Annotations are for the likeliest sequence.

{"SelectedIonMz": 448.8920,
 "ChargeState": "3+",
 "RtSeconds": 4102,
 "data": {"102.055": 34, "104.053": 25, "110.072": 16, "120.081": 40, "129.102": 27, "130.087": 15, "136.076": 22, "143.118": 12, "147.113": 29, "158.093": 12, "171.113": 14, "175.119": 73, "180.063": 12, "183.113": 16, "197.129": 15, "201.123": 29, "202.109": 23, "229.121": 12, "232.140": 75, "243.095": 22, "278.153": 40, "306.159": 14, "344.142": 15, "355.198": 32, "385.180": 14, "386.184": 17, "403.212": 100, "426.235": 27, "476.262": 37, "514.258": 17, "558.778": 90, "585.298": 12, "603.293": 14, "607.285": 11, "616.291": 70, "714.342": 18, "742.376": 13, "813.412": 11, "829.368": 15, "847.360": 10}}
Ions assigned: 175.119 [y1+ +R]; 306.159 [y2+ +M]; 403.212 [y3+ +P]; 202.109 [y3++]; 603.293 [y5+ +AE]; 847.360 [y7+ +DE]; 558.778 [y9++ +LR]; 616.291 [y10++ +D]; 229.121 [b2+ +LD]; 742.376 [b6+]; 813.412 [b7+ +A]; 158.093 [y1-NH3+]; 386.184 [y3-NH3+]; 607.285 [y10-H2O++]; 201.123 [a2+]; 514.258 [int(LRDE)]; 102.055 [imm(E)]; 104.053 [imm(M)]
Suggested sequence: LDLRDEAEPMR - 0.99
Monoisotopic mass: 1343.6503 Da | Precursor error: +2.8 ppm | Matched intensity: 52% | Bond coverage: 8 of 10 | From protein: Rac-like GTPase (mig-2, G5EBV3) | Residues: 121-131 | Taxon: Caenorhabditis elegans

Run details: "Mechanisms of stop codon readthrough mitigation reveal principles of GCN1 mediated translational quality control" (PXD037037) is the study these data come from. Organisms in this study: Caenorhabditis elegans and Homo sapiens. Protein cleavage by trypsin. MS2 spectra: HCD, acquired on Q Exactive HF.